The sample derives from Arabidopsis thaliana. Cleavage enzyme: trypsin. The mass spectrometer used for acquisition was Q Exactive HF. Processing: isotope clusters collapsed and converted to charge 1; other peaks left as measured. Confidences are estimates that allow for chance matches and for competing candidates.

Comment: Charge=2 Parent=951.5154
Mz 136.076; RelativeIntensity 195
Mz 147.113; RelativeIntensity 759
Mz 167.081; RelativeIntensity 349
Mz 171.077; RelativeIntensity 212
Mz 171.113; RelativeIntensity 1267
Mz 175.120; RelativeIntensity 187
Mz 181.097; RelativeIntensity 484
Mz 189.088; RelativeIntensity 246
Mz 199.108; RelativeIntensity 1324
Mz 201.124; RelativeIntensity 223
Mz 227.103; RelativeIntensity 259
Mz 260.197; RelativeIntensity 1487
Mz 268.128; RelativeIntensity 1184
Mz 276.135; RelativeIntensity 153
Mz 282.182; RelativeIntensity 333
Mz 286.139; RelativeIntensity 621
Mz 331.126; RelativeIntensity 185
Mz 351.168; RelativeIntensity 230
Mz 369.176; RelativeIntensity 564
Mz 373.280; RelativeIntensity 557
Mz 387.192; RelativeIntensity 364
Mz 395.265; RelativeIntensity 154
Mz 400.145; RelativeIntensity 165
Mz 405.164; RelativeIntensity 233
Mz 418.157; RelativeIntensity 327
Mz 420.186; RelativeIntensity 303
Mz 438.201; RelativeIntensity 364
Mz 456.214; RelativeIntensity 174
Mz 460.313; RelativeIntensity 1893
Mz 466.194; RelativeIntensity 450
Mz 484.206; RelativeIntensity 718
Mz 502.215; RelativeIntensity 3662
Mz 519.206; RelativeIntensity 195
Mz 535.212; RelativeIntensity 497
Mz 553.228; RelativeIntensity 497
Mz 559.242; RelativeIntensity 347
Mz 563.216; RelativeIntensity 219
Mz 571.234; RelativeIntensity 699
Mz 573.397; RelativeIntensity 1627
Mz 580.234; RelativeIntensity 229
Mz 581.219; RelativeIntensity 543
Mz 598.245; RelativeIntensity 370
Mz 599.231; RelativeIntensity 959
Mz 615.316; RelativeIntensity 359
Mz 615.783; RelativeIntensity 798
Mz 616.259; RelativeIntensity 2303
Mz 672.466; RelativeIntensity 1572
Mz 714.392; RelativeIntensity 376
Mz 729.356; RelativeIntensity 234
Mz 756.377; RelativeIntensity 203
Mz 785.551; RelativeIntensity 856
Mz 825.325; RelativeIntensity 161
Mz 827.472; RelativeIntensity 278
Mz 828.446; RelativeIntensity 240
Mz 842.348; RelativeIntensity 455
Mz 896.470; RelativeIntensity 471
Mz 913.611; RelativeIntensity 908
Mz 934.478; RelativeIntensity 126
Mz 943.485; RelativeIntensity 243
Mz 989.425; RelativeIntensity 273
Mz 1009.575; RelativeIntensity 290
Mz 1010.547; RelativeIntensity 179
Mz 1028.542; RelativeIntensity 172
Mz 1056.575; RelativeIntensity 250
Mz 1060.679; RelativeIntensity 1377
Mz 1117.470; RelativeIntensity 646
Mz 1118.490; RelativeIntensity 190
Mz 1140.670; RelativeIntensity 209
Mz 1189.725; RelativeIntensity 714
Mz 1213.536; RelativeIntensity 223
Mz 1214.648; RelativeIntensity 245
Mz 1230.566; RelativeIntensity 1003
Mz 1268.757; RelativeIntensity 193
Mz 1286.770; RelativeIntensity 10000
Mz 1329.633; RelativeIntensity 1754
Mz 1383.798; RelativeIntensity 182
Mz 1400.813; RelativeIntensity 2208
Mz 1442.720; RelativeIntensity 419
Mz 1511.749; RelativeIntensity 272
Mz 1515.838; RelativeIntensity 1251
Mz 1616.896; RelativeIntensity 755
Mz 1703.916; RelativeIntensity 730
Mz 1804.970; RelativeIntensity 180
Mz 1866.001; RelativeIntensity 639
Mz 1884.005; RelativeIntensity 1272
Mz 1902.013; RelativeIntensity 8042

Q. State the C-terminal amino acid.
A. The residue is lysine (K).

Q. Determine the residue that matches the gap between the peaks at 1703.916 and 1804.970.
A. Observed difference: 101.054. Matching residue: threonine (T). Residue mass: 101.048.

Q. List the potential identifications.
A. PTSTDNPEFQIVLSIIK
Certainty: high, 99%

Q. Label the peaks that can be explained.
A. 147.113 y1, 260.197 y2, 373.280 y3, 460.313 y4, 573.397 y5, 672.466 y6, 785.551 y7, 913.611 y8, 1060.679 y9, 1189.725 y10, 1286.770 y11, 1400.813 y12, 1515.838 y13, 1616.896 y14, 1703.916 y15, 1804.970 y16, 199.108 b2, 286.139 b3, 387.192 b4, 502.215 b5, 616.259 b6, 842.348 b8, 989.425 b9, 1117.470 b10, 1230.566 b11, 1329.633 b12, 1442.720 b13, 1268.757 y11-H2O, 1383.798 y12-NH3, 181.097 b2-H2O, 268.128 b3-H2O, 369.176 b4-H2O, 484.206 b5-H2O, 598.245 b6-H2O, 599.231 b6-NH3, 825.325 b8-NH3, 1213.536 b11-NH3, 1511.749 b14-H2O, 171.113 a2, 1902.013 prec, 171.077 TS-H2O internal, 189.088 TS internal, 201.124 LS internal, 227.103 PE internal, 276.135 FQ internal, 331.126 TDN internal, 405.164 TSTD internal, 418.157 STDN internal, 615.316 PEFQI internal

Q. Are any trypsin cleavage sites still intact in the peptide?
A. None present.

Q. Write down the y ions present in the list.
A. y1, y2, y3, y4, y5, y6, y7, y8, y9, y10, y11, y12, y13, y14, y15 and y16.

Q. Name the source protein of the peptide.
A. Adenosylhomocysteinase 1 (SAHH1, O23255), residues 166 to 182 (other genes whose proteins hold it: 4).